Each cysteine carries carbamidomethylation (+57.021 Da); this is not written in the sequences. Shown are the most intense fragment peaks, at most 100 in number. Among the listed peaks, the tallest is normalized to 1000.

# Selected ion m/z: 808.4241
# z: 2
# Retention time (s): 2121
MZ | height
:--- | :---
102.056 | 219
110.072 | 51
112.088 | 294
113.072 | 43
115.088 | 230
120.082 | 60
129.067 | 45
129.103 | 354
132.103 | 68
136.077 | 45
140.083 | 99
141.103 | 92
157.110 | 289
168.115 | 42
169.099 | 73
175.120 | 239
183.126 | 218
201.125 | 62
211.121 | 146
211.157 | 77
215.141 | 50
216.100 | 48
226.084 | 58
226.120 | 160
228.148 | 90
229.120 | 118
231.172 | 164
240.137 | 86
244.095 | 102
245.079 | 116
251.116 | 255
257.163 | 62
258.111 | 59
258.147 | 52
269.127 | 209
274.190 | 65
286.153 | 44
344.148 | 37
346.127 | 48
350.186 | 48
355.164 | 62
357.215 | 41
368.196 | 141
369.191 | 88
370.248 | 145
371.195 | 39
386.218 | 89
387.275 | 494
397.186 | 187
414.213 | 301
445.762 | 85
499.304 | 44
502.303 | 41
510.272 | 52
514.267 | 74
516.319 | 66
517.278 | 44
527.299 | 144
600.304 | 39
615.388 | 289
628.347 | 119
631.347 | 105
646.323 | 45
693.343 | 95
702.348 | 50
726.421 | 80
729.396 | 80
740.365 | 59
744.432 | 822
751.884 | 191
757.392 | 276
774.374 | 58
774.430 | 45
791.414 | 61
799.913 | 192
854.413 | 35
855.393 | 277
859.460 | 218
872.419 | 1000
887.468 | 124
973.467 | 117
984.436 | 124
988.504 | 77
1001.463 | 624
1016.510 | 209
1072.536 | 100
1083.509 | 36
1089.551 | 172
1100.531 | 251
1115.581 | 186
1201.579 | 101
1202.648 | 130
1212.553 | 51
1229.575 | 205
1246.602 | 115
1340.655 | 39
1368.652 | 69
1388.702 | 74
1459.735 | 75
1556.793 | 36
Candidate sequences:
#1 RAGELTEDEVERVI (99%)
Elemental formula: C67H114N20O26
Share of listed intensity explained: 65%
Cleavages seen: 12 of 13
Source protein: Small ribosomal subunit protein uS13 (RPS18, P62269)
Protein's organism: Homo sapiens
Observed mass: 1614.834 Da
Residues whose order the peaks leave open: G3-E4
Ion assignments: 872.419 -> b8; 744.432 -> y6; 1001.463 -> b9; 387.275 -> y3; 414.213 -> b4; 112.088 -> immonium R-NH3; 615.388 -> y5; 855.393 -> b8-NH3; 757.392 -> b7; 1100.531 -> b10; 102.056 -> immonium E; 859.460 -> y7; 1229.575 -> b11; 799.913 -> precursor-NH3++; 397.186 -> b4-NH3; 1089.551 -> y9; 231.172 -> y2; 211.121 -> b2-NH3; 370.248 -> y3-NH3; 527.299 -> b5; 1202.648 -> y10; 984.436 -> b9-NH3; 628.347 -> b6; 229.120 -> internal EV; 973.467 -> a9; 245.079 -> internal ED; 1201.579 -> a11; 1072.536 -> a10; 693.343 -> b12++; 228.148 -> b2; 386.218 -> a4; 729.396 -> a7; 726.421 -> y6-H2O; 988.504 -> y8; 1459.735 -> y13; 1388.702 -> y12; 514.267 -> internal EVER; 1368.652 -> b12-NH3; 132.103 -> y1; 516.319 -> y4; 201.125 -> internal EV-CO; 740.365 -> b7-NH3; 258.111 -> internal AGE; 510.272 -> b5-NH3; 1212.553 -> b11-NH3; 215.141 -> internal LT; 346.127 -> internal TED; 129.067 -> internal AG; 499.304 -> a5; 286.153 -> internal ER; 371.195 -> internal AGEL; 344.148 -> internal DEV; 1083.509 -> b10-NH3; 854.413 -> b8-H2O

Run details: In terms of species, the sample is from Homo sapiens. The sample: clinical group: histologically normal; time: adult; material: B cells; extract: basic reversed-phase peptide fractionation; method: basic reversed-phase fractionation, LTQ Orbitrap Velos; fraction: 13. Fragmentation by HCD.